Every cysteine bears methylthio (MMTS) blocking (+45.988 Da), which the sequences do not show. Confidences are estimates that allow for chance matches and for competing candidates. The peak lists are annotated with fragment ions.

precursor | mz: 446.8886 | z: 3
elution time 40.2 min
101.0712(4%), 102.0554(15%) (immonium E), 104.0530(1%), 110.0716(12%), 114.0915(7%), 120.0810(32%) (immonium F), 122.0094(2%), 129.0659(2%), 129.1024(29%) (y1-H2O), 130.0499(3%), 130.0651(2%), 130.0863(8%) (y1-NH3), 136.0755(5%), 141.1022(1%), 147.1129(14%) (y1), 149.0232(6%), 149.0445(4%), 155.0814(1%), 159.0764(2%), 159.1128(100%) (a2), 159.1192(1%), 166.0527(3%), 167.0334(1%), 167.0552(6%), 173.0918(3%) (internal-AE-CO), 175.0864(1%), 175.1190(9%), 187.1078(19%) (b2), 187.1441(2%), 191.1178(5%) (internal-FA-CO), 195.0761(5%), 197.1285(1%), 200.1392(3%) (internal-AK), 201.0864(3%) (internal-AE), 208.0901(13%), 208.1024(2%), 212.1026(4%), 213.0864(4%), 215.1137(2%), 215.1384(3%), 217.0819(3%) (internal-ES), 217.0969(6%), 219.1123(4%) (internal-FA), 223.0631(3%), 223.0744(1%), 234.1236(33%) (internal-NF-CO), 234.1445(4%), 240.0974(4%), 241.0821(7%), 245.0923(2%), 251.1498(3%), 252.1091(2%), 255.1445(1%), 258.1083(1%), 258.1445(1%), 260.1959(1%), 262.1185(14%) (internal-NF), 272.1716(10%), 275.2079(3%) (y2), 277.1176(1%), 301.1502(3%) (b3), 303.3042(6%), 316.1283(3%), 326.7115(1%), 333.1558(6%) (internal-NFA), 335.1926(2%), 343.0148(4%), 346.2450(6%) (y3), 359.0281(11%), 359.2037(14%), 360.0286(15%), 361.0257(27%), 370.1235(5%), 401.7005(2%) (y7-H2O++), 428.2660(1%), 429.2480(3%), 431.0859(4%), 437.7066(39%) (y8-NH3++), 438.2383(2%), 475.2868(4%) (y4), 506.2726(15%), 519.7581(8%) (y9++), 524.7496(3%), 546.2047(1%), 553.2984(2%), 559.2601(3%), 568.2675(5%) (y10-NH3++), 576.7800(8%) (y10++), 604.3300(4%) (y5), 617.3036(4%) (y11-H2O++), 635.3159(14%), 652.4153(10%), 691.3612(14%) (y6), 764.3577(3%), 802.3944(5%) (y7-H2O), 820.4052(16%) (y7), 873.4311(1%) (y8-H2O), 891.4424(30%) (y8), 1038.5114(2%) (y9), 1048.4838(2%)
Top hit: SVNFAESEEAKK - 99%
Monoisotopic mass: 1337.6463 Da | Intensity explained: 59% | Backbone bonds with an ion: 10 of 11 | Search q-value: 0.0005 | Neutral mass: 1337.644 Da | Termini: one end was not made by the enzyme

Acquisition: The sample derives from Mus musculus. Conditions of this sample: strain: TSGFP trophoblast stem cell line; material: trophoblast stem cells; genotype: Tbl1x-3xFlag overexpression; treatment: PD0325901; dose: 3 µM; extract: anti-FLAG co-immunoprecipitation of nuclear extract, on-bead digest; method: Q Exactive HF. Protease for the digest: trypsin. Fragmentation was carried out by HCD.